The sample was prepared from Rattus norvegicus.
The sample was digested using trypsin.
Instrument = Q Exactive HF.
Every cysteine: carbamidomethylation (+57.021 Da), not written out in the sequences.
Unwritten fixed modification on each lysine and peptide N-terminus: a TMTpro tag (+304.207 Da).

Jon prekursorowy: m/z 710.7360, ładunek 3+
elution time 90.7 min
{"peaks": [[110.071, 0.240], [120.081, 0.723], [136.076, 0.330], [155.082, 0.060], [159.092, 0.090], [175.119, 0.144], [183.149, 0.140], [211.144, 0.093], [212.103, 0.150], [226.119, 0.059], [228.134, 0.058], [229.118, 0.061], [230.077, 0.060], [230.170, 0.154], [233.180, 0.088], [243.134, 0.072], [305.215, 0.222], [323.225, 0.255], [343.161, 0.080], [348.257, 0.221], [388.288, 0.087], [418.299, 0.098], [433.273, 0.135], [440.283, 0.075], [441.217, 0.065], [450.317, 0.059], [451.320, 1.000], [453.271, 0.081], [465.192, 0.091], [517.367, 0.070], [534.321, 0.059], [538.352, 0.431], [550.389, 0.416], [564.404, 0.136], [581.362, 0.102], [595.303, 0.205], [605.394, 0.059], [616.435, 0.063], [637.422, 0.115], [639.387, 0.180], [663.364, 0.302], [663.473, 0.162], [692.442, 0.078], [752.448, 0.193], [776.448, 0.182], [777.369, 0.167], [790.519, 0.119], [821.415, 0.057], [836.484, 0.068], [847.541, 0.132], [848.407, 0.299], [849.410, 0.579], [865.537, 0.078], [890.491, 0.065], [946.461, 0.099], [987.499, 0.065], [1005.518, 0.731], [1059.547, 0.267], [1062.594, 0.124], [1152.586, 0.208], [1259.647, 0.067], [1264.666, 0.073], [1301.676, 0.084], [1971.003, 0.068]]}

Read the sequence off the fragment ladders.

The precursor ion at m/z 710.7360 carries charge 3+, so its neutral mass is 2129.186 Da.

Reading from the C-terminal end, the y series starts at water plus a proton (19.018):
y1 451.320: +432.302 = K(+304.21)
y2 538.352: +87.032 = S
y3 637.422: +99.070 = V
y4 752.448: +115.026 = D
y5 865.537: +113.089 = L/I
Remainder from the last y ion to MH+: 1264.66 = unidentified residues

b series, read from the N-terminus, beginning at a proton (1.007):
b1 433.273: +432.266 = Q with the terminal +304.21
b2 534.321: +101.048 = T
b3 663.364: +129.043 = E
b4 776.448: +113.084 = L/I
b5 890.491: +114.043 = N
b6 1005.518: +115.027 = D
b7 1152.586: +147.068 = F

Between the cleavages of b 1152.586 and y 865.537, by the precursor mass: 113.08 = L/I

Match: QTELNDFLLDVSK, calculated mass 2129.187 Da. Caveat: nothing in these steps tells L from I.

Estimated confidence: high
Peak annotations:
451.320	y1
1005.518	b6
120.081	immonium F
538.352	y2
663.364	b3
305.215	cleaved tag
1152.586	b7
752.448	y4
776.448	b4
433.273	b1
637.422	y3
343.161	LND internal
865.537	y5
987.499	b6-H2O
890.491	b5
534.321	b2